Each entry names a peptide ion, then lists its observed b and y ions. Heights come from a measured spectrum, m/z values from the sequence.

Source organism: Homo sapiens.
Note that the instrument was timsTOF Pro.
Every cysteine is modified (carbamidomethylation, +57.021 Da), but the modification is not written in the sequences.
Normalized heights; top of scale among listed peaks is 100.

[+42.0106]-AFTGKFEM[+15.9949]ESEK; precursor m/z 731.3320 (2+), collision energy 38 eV
Mz:363.187 int:100 ion:y3
Mz:694.356 int:86 ion:b6
Mz:768.308 int:59 ion:y6
Mz:823.398 int:96 ion:b7
Mz:915.376 int:54 ion:y7
Mz:970.434 int:52 ion:b8
Mz:1043.471 int:61 ion:y8
Mz:1201.541 int:27 ion:y10

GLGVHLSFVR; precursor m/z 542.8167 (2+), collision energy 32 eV
Mz:228.134 int:46 ion:b3
Mz:464.262 int:43 ion:b5
Mz:508.288 int:100 ion:y4
Mz:621.372 int:32 ion:y5
Mz:758.431 int:43 ion:y6
Mz:857.499 int:86 ion:y7
Mz:914.521 int:23 ion:y8

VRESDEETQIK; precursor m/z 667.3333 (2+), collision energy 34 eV
Mz:260.197 int:100 ion:y2
Mz:489.303 int:74 ion:y4
Mz:587.278 int:42 ion:b5
Mz:716.321 int:52 ion:b6
Mz:747.388 int:33 ion:y6
Mz:845.364 int:50 ion:b7
Mz:946.411 int:52 ion:b8
Mz:1074.470 int:45 ion:b9
Mz:1078.490 int:60 ion:y9
Mz:1187.554 int:24 ion:b10